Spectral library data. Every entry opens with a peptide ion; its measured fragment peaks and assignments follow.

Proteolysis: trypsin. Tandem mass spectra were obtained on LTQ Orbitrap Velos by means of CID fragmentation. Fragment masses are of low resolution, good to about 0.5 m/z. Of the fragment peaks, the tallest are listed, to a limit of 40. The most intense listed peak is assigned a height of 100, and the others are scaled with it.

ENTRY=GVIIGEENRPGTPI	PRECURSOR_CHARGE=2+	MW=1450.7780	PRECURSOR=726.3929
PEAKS
229.03 20 y2
432.13 16
484.28 50 y5
528.36 20
545.31 40
591.89 24 y11²⁺
612.46 17 b12²⁺
617.56 20
619.51 20
640.24 24 y6
642.46 22
645.60 17
646.59 16
648.40 19 y12²⁺
651.19 20
653.18 15
660.30 17
661.14 15
669.56 17
672.52 18
673.63 15
676.54 23
677.45 15
679.59 15
680.42 18 b7-H2O
681.49 26
682.42 18
685.84 29
690.40 27
691.43 19
693.13 17
694.17 28
695.74 28
698.43 22 b7
699.53 27
754.47 23 y7
968.51 100 b9
1069.53 38 y10
1182.62 19 y11
1223.60 71 b12
Certainty: firm